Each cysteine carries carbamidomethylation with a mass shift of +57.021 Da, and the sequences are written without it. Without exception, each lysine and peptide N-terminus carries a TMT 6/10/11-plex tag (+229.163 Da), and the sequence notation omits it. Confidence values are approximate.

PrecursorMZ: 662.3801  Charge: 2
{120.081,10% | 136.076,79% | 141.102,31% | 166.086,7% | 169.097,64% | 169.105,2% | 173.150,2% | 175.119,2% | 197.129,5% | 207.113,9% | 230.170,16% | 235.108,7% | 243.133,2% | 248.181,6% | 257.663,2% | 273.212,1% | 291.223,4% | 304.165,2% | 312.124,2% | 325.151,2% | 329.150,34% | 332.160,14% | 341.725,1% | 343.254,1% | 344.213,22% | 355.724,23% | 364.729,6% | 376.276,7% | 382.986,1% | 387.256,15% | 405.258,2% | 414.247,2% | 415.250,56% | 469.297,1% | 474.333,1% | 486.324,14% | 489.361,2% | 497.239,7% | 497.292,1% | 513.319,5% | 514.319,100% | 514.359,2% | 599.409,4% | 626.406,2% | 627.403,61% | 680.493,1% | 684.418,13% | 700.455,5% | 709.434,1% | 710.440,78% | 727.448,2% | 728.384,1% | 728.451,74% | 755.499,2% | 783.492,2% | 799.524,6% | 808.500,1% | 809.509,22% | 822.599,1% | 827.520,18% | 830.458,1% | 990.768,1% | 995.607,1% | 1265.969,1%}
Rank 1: NAVITVPAYF 99%
Modifications: only the fixed ones
Calculated monoisotopic mass: 1322.7437 Da
Backbone bonds with an ion: 8 of 9
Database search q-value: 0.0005
Observed mass: 1322.746 Da
Specificity: one end was not made by the enzyme
Fragment matches: 120.081 [imm F], 136.076 [imm Y], 141.102 [internal PA-28], 166.086 [y1], 169.097 [internal PA], 197.129 [internal VP], 207.113 [internal AY-28], 230.170 [cleaved tag], 235.108 [internal AY], 329.150 [y2], 332.160 [internal PAY], 344.213 [b1], 387.256 [a2], 415.250 [b2], 486.324 [a3], 497.239 [y4], 497.292 [b3-17], 514.319 [b3], 599.409 [a4], 627.403 [b4], 700.455 [a5], 710.440 [b5-18], 728.451 [b5], 799.524 [a6], 809.509 [b6-18], 827.520 [b6], 995.607 [b8]

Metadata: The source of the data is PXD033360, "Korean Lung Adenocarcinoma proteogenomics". The biological source of the sample is Homo sapiens. The peptides result from digestion with trypsin. These are HCD spectra acquired on Q Exactive.